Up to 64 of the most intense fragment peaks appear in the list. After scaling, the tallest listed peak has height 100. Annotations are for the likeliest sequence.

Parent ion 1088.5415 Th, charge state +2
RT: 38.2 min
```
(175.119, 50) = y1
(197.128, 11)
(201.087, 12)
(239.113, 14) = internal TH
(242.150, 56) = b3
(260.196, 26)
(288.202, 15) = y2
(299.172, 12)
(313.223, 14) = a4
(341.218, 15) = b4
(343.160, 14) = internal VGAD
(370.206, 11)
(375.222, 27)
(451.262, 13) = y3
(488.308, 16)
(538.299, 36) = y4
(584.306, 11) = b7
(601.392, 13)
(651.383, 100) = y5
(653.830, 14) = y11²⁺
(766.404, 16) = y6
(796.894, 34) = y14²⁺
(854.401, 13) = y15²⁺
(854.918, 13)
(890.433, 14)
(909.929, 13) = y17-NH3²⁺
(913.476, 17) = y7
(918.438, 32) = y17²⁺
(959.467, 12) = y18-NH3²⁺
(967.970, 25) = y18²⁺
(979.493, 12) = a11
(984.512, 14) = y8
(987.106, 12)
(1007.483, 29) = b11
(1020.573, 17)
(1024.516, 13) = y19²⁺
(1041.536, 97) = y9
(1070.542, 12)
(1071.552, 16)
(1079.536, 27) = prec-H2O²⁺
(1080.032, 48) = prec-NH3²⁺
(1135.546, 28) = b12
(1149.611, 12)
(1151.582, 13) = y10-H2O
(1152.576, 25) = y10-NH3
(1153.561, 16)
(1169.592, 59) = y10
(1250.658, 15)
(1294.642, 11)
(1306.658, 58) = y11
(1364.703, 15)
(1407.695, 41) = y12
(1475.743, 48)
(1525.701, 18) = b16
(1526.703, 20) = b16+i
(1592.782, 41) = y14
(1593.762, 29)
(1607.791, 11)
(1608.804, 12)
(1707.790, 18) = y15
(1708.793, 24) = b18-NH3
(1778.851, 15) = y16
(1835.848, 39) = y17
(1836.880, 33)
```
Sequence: AGIVGADGQTHQGAFDLSYLR
Chance of being right: 0.99
Modifications: none
Formula: C95H146N28O31
Calculated mass: 2175.0709 Da
Explained intensity: 73%
Backbone bonds with an ion: 18 of 20
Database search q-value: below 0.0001
Precursor neutral mass: 2175.068 Da
Stretches of unproven order: A1-G2, G8-Q9

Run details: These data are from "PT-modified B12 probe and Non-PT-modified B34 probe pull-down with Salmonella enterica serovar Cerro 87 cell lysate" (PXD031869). Sample from Salmonella enterica subsp. enterica serovar Cerro. Conditions of this sample: strain: Cerro 87; material: cell lysate pull-down; medium: LB; treatment: PT-modified DNA probe B12 pull-down. Digestion was done with trypsin. The peptides were measured on Q Exactive.